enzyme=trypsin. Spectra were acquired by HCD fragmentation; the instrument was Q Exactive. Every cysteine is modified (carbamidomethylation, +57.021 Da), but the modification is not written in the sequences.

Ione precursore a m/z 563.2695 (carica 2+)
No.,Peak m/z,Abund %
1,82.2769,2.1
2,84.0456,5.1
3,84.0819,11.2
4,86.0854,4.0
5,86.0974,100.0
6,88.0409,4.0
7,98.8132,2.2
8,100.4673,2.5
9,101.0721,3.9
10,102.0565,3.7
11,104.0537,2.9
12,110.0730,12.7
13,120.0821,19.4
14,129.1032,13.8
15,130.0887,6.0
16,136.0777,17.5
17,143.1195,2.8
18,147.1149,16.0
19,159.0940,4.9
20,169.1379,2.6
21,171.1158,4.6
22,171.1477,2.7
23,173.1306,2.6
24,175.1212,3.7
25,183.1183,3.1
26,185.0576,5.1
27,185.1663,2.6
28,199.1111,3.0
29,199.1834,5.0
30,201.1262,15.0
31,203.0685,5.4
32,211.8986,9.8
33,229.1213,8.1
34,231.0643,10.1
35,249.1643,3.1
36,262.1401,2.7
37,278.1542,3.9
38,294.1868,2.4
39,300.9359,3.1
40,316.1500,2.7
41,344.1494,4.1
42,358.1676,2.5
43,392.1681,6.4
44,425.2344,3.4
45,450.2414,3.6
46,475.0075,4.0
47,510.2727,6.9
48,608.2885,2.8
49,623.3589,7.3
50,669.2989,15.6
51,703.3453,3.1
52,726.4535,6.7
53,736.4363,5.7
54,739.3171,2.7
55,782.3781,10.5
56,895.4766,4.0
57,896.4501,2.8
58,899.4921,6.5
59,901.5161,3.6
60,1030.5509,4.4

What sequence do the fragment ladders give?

Precursor at m/z 563.2695 and 2+, hence neutral mass 1124.524 Da.

y series, read from the C-terminus, starting from water plus a proton (19.018):
y1 147.1149: +128.0971 = K
y2 278.1542: +131.0393 = M
y? 669.2989: +391.1447 = residues not identified by this step
y? 782.3781: +113.0792 = L/I
y? 895.4766: +113.0985 = L/I
Mass difference, last y ion to MH+: 230.06 = perhaps D + D

From the N-terminus, the b series, with one proton (1.007) as its origin:
b2 231.0643: +230.0570 = perhaps D + D
b3 344.1494: +113.0851 = L/I

Result: <gap 230.0570>LL<gap 391.1447>MK, incomplete where a mass is shown. L is written for L/I.

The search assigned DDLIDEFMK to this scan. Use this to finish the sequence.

230.0570 Da is DD, whose residues add up to 230.054.
391.1447 Da is DEF, whose residues add up to 391.138.
Its calculated mass is 1124.506 Da, and the precursor gives 1124.524.

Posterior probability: 0.98
Labelled peaks:
84.0456 Imm-E-H2O
84.0819 Imm-K-NH3
86.0974 Imm-L/I
88.0409 a1
102.0565 Imm-E
104.0537 Imm-M
120.0821 Imm-F
129.1032 y1-H2O
130.0887 y1-NH3
147.1149 y1
201.1262 int(DL-CO)
203.0685 a2
229.1213 int(DL)
231.0643 b2
278.1542 y2
316.1500 a3
344.1494 b3
358.1676 int(IDE)
669.2989 y5
782.3781 y6
895.4766 y7